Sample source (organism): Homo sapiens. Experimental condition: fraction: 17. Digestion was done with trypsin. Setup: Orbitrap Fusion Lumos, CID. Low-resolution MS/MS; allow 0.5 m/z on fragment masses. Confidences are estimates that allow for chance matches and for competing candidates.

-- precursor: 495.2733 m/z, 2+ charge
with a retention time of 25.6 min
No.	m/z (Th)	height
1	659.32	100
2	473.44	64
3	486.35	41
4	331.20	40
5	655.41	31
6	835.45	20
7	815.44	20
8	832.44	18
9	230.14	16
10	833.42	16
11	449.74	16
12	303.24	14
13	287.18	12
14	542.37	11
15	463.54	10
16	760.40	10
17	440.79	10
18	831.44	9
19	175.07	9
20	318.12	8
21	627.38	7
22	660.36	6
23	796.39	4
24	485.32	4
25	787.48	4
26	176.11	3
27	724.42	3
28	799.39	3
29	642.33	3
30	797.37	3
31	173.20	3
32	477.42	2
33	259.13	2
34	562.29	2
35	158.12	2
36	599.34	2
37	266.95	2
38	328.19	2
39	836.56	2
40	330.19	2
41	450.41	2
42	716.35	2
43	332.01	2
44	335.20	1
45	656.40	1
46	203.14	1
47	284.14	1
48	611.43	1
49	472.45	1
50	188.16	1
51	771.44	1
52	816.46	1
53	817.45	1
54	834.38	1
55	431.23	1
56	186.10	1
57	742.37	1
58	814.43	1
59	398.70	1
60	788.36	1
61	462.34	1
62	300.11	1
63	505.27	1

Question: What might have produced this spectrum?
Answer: (+229.16)-TPGGLC(+57.02)R
Confidence in the match: confident, 99%

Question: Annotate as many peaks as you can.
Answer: y1-NH3+ at 158.12; y1+ at 175.07; a1+ at 303.24; y2-NH3+ at 318.12; b1+ at 331.20; b3+ at 485.32; p-H2O++ at 486.35; b4+ at 542.37; y5+ at 562.29; a5+ at 627.38; y6-NH3+ at 642.33; b5+ at 655.41; b5+ 13C at 656.40; y6+ at 659.32; y6+ 13C at 660.36; a6+ at 787.48; b6+ at 815.44; b6+ 13C at 816.46

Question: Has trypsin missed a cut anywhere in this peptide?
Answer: Count: 0.